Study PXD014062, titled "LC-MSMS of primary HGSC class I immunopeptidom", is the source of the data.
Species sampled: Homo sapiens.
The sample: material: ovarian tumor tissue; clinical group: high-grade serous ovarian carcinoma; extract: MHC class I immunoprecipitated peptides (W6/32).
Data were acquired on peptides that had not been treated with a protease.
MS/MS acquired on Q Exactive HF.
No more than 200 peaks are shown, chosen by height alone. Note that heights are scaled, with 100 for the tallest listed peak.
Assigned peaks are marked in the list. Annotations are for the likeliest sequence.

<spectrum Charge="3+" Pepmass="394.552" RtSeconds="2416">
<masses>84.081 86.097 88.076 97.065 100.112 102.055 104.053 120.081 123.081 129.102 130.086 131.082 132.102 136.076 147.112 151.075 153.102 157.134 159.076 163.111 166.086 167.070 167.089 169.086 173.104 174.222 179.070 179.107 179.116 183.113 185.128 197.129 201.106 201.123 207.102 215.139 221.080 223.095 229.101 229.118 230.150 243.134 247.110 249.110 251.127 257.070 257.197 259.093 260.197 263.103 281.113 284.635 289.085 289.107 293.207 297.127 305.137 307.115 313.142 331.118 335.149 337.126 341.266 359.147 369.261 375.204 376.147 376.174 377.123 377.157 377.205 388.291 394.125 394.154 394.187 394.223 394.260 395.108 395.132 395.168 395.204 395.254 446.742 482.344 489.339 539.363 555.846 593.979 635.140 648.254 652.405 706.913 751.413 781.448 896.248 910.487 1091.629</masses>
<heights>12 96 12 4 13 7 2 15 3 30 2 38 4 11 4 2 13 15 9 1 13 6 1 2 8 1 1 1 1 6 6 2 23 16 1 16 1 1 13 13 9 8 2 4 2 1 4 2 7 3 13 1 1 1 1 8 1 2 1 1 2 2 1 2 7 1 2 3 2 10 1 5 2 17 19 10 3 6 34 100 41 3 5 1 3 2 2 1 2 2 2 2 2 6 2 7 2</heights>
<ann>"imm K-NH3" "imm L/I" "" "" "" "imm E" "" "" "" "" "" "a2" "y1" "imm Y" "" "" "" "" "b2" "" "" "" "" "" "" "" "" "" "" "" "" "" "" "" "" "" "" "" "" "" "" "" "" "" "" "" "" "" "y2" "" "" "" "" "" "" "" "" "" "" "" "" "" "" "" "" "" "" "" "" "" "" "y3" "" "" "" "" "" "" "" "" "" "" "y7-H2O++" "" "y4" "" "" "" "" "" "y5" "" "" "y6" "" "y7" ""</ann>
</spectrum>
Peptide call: SALEEYTKKL (high, 99%)
Elemental formula: C53H88N12O18
Calculated mass: 1180.6340 Da
Cleavages seen: 8 of 9
Taxon: Homo sapiens
Observed mass: 1180.634 Da
Residues the ladder does not order: S1-A2